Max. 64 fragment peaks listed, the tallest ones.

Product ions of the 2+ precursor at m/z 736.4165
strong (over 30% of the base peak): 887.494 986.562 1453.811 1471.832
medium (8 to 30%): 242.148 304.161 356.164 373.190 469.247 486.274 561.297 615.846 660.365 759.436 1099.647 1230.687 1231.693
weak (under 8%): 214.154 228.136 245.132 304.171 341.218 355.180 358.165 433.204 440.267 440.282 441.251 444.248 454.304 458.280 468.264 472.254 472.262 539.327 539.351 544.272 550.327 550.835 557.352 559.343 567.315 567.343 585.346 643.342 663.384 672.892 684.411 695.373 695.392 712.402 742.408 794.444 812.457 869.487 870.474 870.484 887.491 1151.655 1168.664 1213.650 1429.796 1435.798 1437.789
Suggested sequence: QIMLVQVVKEER (99%)
Molecular formula: C64H114N18O19S
Calculated mass: 1470.8228 Da
Precursor mass error: -3.0 ppm
Explained intensity: 71%
Bond coverage: 9 of 11
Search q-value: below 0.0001
Source protein: Ribonuclease E (rne, A0A0H3CAR6)
Precursor neutral mass: 1470.818 Da
Order not fixed by the main ion series: Q1-I2, E11-R12
Ion assignments: 214.154 a2, 228.136 VQ internal, 242.148 b2, 245.132 IM internal, 304.161 y2, 341.218 LVQ internal, 355.180 b3-H2O, 356.164 b3-NH3, 373.190 b3, 433.204 y3, 444.248 y7 2+, 458.280 a4, 468.264 b4-H2O, 469.247 b4-NH3, 472.254 MLVQ internal, 486.274 b4, 544.272 y4-NH3, 550.327 y9 2+, 561.297 y4, 585.346 b5, 615.846 y10 2+, 643.342 y5-NH3, 660.365 y5, 663.384 y11-H2O 2+, 695.392 b6-H2O, 742.408 y6-NH3, 759.436 y6, 869.487 y7-H2O, 870.474 y7-NH3, 887.494 y7, 986.562 y8, 1099.647 y9, 1151.655 b10-NH3, 1168.664 b10, 1213.650 y10-NH3, 1230.687 y10, 1471.832 p

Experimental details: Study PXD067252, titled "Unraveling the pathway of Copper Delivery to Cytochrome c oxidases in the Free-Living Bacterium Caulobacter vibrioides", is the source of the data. Biological source: Caulobacter vibrioides NA1000. Recorded for this sample: strain: NA1000; material: whole cells. Protein digestion was performed with trypsin. Instrument = timsTOF Pro.